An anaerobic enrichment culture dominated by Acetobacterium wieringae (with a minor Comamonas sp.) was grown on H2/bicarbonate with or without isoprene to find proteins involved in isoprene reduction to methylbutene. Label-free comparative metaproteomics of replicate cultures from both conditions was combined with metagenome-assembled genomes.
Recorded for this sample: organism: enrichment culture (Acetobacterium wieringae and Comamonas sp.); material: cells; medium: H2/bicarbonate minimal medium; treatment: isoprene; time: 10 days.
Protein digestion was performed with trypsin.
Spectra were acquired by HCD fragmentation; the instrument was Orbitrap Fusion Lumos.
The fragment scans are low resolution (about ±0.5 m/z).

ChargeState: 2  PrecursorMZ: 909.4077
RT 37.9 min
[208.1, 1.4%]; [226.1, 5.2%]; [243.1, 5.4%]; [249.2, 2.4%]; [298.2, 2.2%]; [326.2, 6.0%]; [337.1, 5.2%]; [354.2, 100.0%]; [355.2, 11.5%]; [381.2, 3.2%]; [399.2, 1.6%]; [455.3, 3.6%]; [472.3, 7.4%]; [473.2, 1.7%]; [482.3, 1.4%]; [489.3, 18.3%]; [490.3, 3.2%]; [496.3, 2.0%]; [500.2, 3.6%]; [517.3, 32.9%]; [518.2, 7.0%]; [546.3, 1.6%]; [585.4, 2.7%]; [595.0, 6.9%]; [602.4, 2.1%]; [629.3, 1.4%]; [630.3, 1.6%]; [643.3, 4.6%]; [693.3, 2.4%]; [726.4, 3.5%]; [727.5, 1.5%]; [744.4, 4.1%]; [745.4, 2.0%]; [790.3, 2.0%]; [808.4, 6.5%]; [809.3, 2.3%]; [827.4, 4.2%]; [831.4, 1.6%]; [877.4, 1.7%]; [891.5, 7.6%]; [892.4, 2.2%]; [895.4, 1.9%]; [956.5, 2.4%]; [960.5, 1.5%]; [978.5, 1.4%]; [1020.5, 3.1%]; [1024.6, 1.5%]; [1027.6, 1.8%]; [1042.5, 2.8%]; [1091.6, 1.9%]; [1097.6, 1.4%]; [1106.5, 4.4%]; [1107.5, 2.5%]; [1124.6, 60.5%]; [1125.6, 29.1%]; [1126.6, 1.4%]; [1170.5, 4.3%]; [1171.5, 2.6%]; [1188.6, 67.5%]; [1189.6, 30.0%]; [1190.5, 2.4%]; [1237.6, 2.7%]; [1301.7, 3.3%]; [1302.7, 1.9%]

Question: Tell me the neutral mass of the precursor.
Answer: 1816.801 Da [(m/z − 1.00728) × 2].

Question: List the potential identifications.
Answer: [Gln->pyro-Glu]-QNQYIPAETM[Oxidation]FDSFK
Chance of being right: 99%

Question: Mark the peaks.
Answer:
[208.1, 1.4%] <b2-18>; [226.1, 5.2%] <b2>; [243.1, 5.4%] <unknown>; [249.2, 2.4%] <unknown>; [298.2, 2.2%] <unknown>; [326.2, 6.0%] <a3>; [337.1, 5.2%] <b3-17>; [354.2, 100.0%] <b3>; [355.2, 11.5%] <b3 M+1>; [381.2, 3.2%] <y3>; [399.2, 1.6%] <unknown>; [455.3, 3.6%] <unknown>; [472.3, 7.4%] <unknown>; [473.2, 1.7%] <unknown>; [482.3, 1.4%] <unknown>; [489.3, 18.3%] <a4>; [490.3, 3.2%] <unknown>; [496.3, 2.0%] <y4>; [500.2, 3.6%] <b4-17>; [517.3, 32.9%] <b4>; [518.2, 7.0%] <b4 M+1>; [546.3, 1.6%] <unknown>; [585.4, 2.7%] <unknown>; [595.0, 6.9%] <y10^2+>; [602.4, 2.1%] <a5>; [629.3, 1.4%] <unknown>; [630.3, 1.6%] <b5>; [643.3, 4.6%] <y5>; [693.3, 2.4%] <unknown>; [726.4, 3.5%] <unknown>; [727.5, 1.5%] <unknown>; [744.4, 4.1%] <unknown>; [745.4, 2.0%] <unknown>; [790.3, 2.0%] <y6>; [808.4, 6.5%] <unknown>; [809.3, 2.3%] <unknown>; [827.4, 4.2%] <unknown>; [831.4, 1.6%] <unknown>; [877.4, 1.7%] <unknown>; [891.5, 7.6%] <y7>; [892.4, 2.2%] <y7 M+1>; [895.4, 1.9%] <unknown>; [956.5, 2.4%] <unknown>; [960.5, 1.5%] <unknown>; [978.5, 1.4%] <unknown>; [1020.5, 3.1%] <y8>; [1024.6, 1.5%] <unknown>; [1027.6, 1.8%] <unknown>; [1042.5, 2.8%] <unknown>; [1091.6, 1.9%] <unknown>; [1097.6, 1.4%] <unknown>; [1106.5, 4.4%] <unknown>; [1107.5, 2.5%] <unknown>; [1124.6, 60.5%] <unknown>; [1125.6, 29.1%] <unknown>; [1126.6, 1.4%] <unknown>; [1170.5, 4.3%] <y10-18>; [1171.5, 2.6%] <unknown>; [1188.6, 67.5%] <y10>; [1189.6, 30.0%] <y10 M+1>; [1190.5, 2.4%] <unknown>; [1237.6, 2.7%] <unknown>; [1301.7, 3.3%] <y11>; [1302.7, 1.9%] <y11 M+1>

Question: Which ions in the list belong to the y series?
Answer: y3, y4, y5, y6, y7, y8, y10 and y11.